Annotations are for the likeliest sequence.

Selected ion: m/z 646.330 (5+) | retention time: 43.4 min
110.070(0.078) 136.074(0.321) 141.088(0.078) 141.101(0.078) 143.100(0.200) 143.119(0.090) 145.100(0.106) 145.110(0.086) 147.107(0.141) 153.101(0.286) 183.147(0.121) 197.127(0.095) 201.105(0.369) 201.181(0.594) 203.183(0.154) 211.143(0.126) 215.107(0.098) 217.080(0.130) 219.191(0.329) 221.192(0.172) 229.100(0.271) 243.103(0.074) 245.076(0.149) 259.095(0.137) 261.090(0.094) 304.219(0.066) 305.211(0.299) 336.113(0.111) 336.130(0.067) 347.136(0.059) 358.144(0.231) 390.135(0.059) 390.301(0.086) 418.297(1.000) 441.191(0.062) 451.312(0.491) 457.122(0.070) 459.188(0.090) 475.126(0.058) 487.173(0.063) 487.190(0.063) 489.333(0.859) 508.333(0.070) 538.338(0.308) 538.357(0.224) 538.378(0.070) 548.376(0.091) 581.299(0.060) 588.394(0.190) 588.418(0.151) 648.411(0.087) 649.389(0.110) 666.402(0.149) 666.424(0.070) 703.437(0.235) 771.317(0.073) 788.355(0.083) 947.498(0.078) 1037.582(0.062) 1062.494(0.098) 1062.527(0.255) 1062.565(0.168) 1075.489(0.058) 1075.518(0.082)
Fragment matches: 136.074 immonium Y | 305.211 cleaved tag | 358.144 int. PME | 390.135 int. MEE | 390.301 a1+ | 418.297 b1+ | 451.312 y1+ | 489.333 b2+ | 538.357 y2+ | 588.394 b3+ | 649.389 y3-NH3+ | 666.402 y3+ | 703.437 b4+ | 947.498 b6+ | 1037.582 y6+ | 1062.527 b7+
Interpretation: [+304.2054]-LAVDEDDPLAGNYGDIPMEELQSK[+304.2054], fairly high, 90%
Mods: an iTRAQ 8-plex tag on the N-terminus and an iTRAQ 8-plex tag on K24
Calculated monoisotopic mass: 3226.6165 Da
Share of listed intensity explained: 43%
Stretches of unproven order: E5-D6, P8-M18, E19-L21

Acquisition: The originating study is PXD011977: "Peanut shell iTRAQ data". Sampled organism(s): Arachis hypogaea. Sample details: run type: fraction series; material: shell; extract: high-pH reversed-phase peptide fraction; itraq channels: mixed treatment conditions. The enzyme used for digestion was trypsin. The data come from TripleTOF 5600.